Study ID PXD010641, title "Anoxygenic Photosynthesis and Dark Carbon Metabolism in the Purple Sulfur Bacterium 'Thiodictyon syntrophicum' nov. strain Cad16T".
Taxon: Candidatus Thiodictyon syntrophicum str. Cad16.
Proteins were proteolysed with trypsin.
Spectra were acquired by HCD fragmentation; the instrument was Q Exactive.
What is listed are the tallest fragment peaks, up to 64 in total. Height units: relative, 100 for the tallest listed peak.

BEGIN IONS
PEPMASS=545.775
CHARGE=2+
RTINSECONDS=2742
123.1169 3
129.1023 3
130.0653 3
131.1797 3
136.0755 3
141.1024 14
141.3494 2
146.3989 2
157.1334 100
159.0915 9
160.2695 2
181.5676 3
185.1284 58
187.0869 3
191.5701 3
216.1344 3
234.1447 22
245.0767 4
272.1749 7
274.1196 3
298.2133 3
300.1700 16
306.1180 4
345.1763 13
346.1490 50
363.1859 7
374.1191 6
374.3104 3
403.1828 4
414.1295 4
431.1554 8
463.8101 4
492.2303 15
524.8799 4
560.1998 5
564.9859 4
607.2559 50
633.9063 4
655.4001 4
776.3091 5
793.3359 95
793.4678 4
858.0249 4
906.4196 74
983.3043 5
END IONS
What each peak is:
| m/z | ion |
|---|---|
| 234.1447 | y2+ |
| 363.1859 | y3+ |
| 492.2303 | y4+ |
| 607.2559 | y5+ |
| 793.3359 | y6+ |
| 906.4196 | y7+ |
| 185.1284 | b2+ |
| 298.2133 | b3+ |
| 129.1023 | y1-H2O+ |
| 216.1344 | y2-H2O+ |
| 345.1763 | y3-H2O+ |
| 776.3091 | y6-NH3+ |
| 157.1334 | a2+ |
| 245.0767 | int(DE) |
| 272.1749 | int(IW-CO) |
| 300.1700 | int(IW) |
| 374.1191 | int(DEE) |
| 431.1554 | int(WDE) |
| 560.1998 | int(WDEE) |
| 159.0915 | imm. W |
Sequences that fit:
  AIIWDEESK [high, 99%]
Elemental formula: C49H75N11O17; Matched intensity: 78%; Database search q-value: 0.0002; Source protein: Elongation factor G (fusA, A0A2K8UDK0); Position in protein: 190-198; Taxon: Candidatus Thiodictyon; Neutral mass: 1089.535 Da